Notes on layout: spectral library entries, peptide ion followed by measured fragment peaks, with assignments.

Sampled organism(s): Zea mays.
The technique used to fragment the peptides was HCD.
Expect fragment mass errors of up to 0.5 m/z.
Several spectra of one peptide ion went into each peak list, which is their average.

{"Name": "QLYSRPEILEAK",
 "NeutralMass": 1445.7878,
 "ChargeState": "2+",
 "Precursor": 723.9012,
 "ions": [[120.15, 9], [129.04, 43, "y1-H2O"], [130.16, 25], [136.09, 21, "imm. Y"], [147.11, 35, "y1"], [175.19, 15], [197.00, 14], [199.12, 19], [200.09, 14], [214.17, 28, "a2"], [218.08, 65, "y2"], [226.97, 18], [235.04, 10], [242.01, 12, "b2"], [257.97, 14], [314.24, 9], [329.12, 17, "y3-H2O"], [347.09, 10, "y3"], [397.18, 14], [456.85, 9], [460.16, 11, "y4"], [485.22, 13], [542.06, 19], [554.01, 12], [606.51, 29], [641.91, 9], [648.18, 17, "b5"], [682.02, 15], [690.46, 50], [691.32, 64], [692.23, 18], [705.44, 9], [706.26, 11], [715.12, 100, "prec-H2O++"], [715.79, 41, "prec-NH3++"], [758.33, 10], [799.52, 16, "y7"], [857.39, 12, "b7-NH3"], [858.38, 10], [874.44, 10, "b7"], [970.46, 17, "b8-NH3"], [971.34, 13, "b8-NH3 13C"], [983.60, 19], [984.53, 37], [985.57, 19], [987.40, 20, "b8"], [988.45, 21], [1042.50, 12, "y9"], [1072.59, 12, "a9"], [1082.94, 13], [1100.48, 17, "b9"], [1101.49, 15], [1106.34, 19], [1201.55, 18, "a10"], [1205.60, 23, "y10"], [1206.55, 15, "y10 13C"], [1212.53, 13, "b10-NH3"], [1229.55, 43, "b10"], [1230.61, 29, "b10 13C"], [1252.70, 10], [1300.76, 16, "b11 or y11-H2O"], [1301.65, 11], [1318.68, 10, "y11"], [1319.82, 9, "y11 13C"]]}
How sure: 0.99

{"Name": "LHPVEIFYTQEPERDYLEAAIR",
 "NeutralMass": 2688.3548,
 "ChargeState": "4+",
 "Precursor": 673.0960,
 "ions": [[327.23, 3], [430.39, 19, "y4"], [431.36, 4, "y4 13C"], [439.33, 14, "y11-H2O+++ or y11-NH3+++"], [500.43, 2], [558.45, 5, "b5-H2O"], [559.40, 21, "y5"], [576.45, 15, "b5"], [587.50, 2], [661.54, 6, "a6"], [667.14, 100, "y11++"], [668.09, 15], [722.67, 10, "y12-H2O++"], [731.67, 38, "y12++"], [732.61, 7], [786.83, 16, "y13-H2O++ or y13-NH3++"], [788.57, 2], [795.71, 49, "y13++"], [824.19, 3], [836.59, 32, "b7"], [837.59, 16, "b7 13C"], [838.56, 3], [846.23, 70, "y14++"], [847.10, 18], [918.76, 13, "y15-H2O++"], [927.80, 50, "y15++"], [992.27, 16, "y16-H2O++"], [993.23, 4], [999.61, 9, "b8"], [1000.91, 12, "y16++ or b16-H2O++"], [1001.71, 12], [1014.64, 1], [1057.85, 3], [1100.71, 2, "b9"], [1113.39, 13, "y18-H2O++"], [1114.28, 5], [1122.39, 5, "y18++"], [1316.74, 2], [1767.93, 2], [1768.91, 1]]}
How sure: 0.99